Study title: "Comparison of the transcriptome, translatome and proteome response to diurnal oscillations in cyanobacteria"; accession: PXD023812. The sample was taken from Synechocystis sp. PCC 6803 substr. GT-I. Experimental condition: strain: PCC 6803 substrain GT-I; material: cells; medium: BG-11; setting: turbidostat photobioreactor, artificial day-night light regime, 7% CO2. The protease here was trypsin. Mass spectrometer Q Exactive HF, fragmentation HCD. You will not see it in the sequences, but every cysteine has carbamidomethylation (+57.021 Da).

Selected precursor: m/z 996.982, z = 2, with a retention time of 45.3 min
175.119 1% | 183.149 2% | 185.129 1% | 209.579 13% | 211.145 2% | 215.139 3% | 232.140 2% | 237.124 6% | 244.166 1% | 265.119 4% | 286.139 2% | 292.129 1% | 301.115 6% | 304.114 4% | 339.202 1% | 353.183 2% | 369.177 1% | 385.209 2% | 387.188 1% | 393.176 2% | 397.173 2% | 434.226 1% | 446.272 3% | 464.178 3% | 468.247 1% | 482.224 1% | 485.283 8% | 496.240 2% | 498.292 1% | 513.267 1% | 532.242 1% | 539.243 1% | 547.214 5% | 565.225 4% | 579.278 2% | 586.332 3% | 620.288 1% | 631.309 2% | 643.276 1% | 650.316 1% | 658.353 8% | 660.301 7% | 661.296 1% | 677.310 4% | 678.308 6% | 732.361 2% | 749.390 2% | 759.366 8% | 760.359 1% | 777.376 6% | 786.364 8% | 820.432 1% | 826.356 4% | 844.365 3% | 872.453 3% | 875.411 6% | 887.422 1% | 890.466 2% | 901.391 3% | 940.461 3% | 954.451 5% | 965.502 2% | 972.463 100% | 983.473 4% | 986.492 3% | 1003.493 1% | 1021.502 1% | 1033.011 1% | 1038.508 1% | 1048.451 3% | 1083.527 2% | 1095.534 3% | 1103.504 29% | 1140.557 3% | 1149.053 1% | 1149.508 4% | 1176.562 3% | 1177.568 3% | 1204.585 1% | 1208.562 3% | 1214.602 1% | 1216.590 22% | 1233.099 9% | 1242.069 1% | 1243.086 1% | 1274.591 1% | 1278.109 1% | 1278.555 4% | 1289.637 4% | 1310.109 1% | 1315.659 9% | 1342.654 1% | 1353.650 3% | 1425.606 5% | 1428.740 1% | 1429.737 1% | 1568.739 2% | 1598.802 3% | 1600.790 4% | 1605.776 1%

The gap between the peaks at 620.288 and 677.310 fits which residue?
The observed gap, 57.022, agrees with the residue mass of glycine (G), 57.021.

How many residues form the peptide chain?
19 residues in total.

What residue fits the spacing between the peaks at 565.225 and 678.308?
The gap equals 113.083 and corresponds to leucine or isoleucine (L/I), which has a residue mass of 113.084.

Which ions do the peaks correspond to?
237.124 [a2]; 265.119 [b2]; 286.139 [int. GDL]; 292.129 [int. YQ]; 301.115 [int. QGD]; 353.183 [int. PPTG]; 385.209 [int. GDLV]; 393.176 [b3]; 434.226 [y4]; 464.178 [int. YQGD]; 539.243 [int. PPTGGE]; 547.214 [b5-18]; 565.225 [b5]; 620.288 [y6]; 650.316 [a6]; 660.301 [b6-18]; 677.310 [y7]; 678.308 [b6]; 759.366 [b7-18]; 777.376 [b7]; 872.453 [b8-18]; 875.411 [y9]; 890.466 [b8]; 954.451 [y10-18]; 972.463 [y10]; 1003.493 [b9-18]; 1021.502 [b9]; 1103.504 [y11]; 1216.590 [y12]; 1315.659 [y13]; 1428.740 [y14]; 1429.737 [y14 iso1]; 1600.790 [y16]

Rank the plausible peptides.
#1 TYQGDLVIMPPTGGETGEK (99%)

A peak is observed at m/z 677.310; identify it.
The peak at m/z 677.310 is the ion y7, which here means the last 7 residues (GGETGEK), charge 1+.

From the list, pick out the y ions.
y4, y6, y7, y9, y10, y11, y12, y13, y14 and y16.

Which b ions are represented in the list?
b2, b3, b5, b6, b7, b8 and b9.